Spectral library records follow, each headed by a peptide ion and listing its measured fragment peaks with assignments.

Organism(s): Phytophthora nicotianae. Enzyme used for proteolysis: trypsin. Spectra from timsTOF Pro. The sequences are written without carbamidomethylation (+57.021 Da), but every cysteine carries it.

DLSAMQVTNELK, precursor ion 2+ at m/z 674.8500
229.119 5 b2
255.111 5
298.139 12 b3-H2O
358.211 8
368.192 21
369.181 10 b4-H2O
389.187 11
395.208 7
401.248 7
403.262 6
423.188 7
457.175 5
473.739 6
481.762 17 y8^2
488.255 19
496.249 4
500.229 6 b5-H2O
503.287 9 y4
542.257 4
545.223 6
575.285 9
576.298 5
589.258 4
602.290 6
604.334 54 y5
628.315 8
646.293 17 b6
652.340 6
656.831 8
670.354 14
688.365 20
703.400 66 y6
738.358 5
739.342 7
745.366 8 b7
757.381 6
773.372 6
774.368 9
785.394 6
797.417 4
802.417 10
814.427 19 y7-NH3
831.462 90 y7
844.412 6
847.418 6
855.442 14
872.418 10
889.447 15
919.438 5
926.510 10
946.467 16
947.450 32
960.462 5 b9
962.502 82 y8
964.478 100
1016.507 7 y9-NH3
1033.526 55 y9
1089.554 4
1102.556 5 y10-H2O
1104.544 7
1120.570 83 y10
1262.571 11
1331.651 14
1348.688 72 prec
How sure: almost certain, 99%